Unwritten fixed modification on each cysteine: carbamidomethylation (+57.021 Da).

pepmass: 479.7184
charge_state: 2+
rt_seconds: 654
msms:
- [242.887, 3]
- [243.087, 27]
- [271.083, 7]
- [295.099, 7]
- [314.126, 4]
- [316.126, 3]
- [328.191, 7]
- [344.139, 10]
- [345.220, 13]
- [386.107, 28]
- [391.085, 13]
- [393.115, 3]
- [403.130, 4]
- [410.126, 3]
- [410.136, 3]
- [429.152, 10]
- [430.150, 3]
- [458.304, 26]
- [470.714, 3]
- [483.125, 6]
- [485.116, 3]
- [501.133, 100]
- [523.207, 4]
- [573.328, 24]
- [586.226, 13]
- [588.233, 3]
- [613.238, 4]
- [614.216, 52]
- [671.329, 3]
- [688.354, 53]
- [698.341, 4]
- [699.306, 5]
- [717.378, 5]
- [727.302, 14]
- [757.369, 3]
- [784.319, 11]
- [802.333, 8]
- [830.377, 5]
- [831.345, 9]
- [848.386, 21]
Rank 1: no peptide assigned

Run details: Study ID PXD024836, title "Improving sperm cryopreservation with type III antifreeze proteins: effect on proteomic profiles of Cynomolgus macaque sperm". Sample details: organism: Macaca fascicularis; material: sperm. Digestion of the proteins employed trypsin. Instrument = timsTOF Pro.